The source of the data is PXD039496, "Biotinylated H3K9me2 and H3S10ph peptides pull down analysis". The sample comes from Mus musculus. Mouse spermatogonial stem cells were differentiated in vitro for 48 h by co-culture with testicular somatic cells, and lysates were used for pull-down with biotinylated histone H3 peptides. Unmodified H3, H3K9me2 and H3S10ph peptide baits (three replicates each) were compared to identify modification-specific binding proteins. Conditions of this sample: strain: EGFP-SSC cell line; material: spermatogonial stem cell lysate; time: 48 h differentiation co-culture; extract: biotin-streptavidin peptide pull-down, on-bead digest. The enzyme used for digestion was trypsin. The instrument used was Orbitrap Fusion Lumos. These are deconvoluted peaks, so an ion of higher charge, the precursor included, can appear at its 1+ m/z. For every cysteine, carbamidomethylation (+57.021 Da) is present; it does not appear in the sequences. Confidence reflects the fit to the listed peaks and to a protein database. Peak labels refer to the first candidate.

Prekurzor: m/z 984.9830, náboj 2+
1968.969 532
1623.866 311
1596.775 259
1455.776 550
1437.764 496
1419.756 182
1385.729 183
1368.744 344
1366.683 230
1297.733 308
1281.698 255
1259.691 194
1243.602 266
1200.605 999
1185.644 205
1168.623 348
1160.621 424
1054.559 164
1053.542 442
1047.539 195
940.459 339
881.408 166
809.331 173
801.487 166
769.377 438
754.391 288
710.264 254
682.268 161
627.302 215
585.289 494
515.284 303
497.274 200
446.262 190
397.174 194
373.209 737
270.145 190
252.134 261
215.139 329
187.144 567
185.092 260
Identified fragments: 446.262 y4, 682.268 a5, 710.264 b5, 801.487 y7, 809.331 b6, 1047.539 y9, 1160.621 y10, 1259.691 y11
Call: MYDYHVLDMIELGIEK (confidence 70%)
Measured neutral mass: 1967.951 Da